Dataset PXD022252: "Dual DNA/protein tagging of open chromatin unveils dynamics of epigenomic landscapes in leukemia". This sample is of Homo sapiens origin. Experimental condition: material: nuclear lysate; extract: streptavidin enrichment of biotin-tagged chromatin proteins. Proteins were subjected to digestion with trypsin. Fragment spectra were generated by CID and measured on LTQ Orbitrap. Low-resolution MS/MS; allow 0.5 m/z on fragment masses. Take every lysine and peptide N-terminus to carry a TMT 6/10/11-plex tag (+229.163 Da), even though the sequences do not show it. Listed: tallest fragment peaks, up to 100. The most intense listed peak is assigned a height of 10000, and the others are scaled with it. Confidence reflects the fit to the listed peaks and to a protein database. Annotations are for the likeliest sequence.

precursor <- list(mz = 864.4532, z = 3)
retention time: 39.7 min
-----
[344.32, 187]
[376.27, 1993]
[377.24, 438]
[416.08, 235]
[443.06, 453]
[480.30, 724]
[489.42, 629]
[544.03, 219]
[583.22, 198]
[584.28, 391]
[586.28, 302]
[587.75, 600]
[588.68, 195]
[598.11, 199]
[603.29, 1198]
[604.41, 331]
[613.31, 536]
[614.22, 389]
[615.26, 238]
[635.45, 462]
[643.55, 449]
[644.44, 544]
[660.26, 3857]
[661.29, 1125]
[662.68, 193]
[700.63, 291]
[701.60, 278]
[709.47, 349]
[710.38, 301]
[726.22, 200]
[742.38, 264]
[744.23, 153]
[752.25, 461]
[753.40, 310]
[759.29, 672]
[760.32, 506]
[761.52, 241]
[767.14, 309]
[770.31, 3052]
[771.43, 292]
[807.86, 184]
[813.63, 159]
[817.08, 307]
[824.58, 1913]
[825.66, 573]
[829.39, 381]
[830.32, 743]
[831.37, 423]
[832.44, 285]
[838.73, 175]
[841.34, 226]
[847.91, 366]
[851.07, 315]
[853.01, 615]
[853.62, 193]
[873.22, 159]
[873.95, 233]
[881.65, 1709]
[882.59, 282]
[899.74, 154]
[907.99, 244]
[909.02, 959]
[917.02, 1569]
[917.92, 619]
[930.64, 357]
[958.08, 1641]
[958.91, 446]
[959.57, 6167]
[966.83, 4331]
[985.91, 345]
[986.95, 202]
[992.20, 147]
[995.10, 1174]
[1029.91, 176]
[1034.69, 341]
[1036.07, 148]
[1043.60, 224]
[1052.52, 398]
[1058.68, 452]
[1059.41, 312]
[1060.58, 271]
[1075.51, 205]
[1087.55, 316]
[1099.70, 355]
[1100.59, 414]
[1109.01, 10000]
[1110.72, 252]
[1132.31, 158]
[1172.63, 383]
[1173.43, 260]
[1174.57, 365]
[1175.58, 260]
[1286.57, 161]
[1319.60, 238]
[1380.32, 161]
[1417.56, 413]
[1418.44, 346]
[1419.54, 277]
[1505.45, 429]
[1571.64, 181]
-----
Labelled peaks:
b20²⁺	1109.01
y7	959.57
b17²⁺	966.83
y4	660.26
y1	376.27
b15²⁺ or y15²⁺	881.65
b16²⁺	917.02
y3	603.29
b18²⁺	995.10
y4 iso1	661.29
y6	830.32
y2	489.42
b4	613.31
b2	443.06
b8	1058.68
y1 iso1	377.24
b12	1417.56
b9	1172.63
b6	829.39
y9	1174.57
b12 iso1	1418.44
y3 iso1	604.41
y8	1087.55
y9 iso1	1175.58
b11	1286.57
Putative peptide: NVGLSETQNGGMSQEAVGNIK
Match confidence: very strong, 99%
PTMs: only the fixed ones | Molecular formula: C102[13C]8H185N29[15N]2O38S | Theoretical neutral mass: 2590.3427 Da | Precursor mass error: -1.9 ppm | Intensity explained: 57% | Bond coverage: 15 of 20 | From protein: ATP-dependent RNA helicase DDX18 (DDX18, Q9NVP1) | Residues: 62-82 | Taxon: Homo sapiens